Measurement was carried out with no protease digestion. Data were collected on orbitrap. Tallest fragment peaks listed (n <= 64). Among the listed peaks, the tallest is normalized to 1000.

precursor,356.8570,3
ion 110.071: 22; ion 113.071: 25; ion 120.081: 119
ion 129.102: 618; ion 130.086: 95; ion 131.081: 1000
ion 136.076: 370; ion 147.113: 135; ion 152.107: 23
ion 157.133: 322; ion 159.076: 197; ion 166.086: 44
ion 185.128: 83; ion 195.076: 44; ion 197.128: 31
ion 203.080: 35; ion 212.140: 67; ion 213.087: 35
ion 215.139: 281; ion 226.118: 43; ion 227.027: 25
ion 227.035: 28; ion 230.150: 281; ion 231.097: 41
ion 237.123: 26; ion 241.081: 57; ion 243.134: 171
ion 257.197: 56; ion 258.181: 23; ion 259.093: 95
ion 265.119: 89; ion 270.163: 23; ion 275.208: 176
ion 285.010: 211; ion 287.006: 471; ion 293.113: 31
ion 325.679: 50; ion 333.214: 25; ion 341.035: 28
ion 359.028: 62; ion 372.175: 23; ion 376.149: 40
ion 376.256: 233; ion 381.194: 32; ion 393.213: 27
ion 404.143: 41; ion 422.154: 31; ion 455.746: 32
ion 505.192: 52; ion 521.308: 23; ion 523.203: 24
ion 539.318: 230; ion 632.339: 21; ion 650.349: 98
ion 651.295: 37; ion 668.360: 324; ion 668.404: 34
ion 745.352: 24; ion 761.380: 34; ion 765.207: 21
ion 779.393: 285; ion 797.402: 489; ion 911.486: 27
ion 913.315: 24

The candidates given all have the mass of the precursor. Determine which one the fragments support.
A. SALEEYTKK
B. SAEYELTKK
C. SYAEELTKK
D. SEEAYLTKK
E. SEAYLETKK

Option A. b and y ions that find a matching peak: 9 for A, 5 for B, 3 for C, 3 for D and 3 for E.

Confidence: 99%
Peak annotations: 129.102 = y1-H2O | 130.086 = y1-NH3 | 131.081 = a2 | 136.076 = Imm-Y | 147.113 = y1 | 157.133 = internal AL-CO | 159.076 = b2 | 185.128 = internal AL | 212.140 = internal TK-H2O | 215.139 = internal LE-CO | 230.150 = internal TK | 231.097 = internal EE-CO | 237.123 = internal YT-CO | 241.081 = internal EE-H2O | 243.134 = internal LE | 257.197 = y2-H2O | 258.181 = y2-NH3 | 259.093 = internal EE | 265.119 = internal YT | 270.163 = y4(2+) | 275.208 = y2 | 293.113 = internal EY | 325.679 = y5-H2O(2+) | 372.175 = internal LEE | 376.256 = y3 | 393.213 = internal YTK | 404.143 = internal EEY-H2O | 422.154 = internal EEY | 455.746 = y7(2+) | 521.308 = y4-H2O | 523.203 = internal EEYT | 539.318 = y4 | 650.349 = y5-H2O | 668.360 = y5 | 779.393 = y6-H2O | 797.402 = y6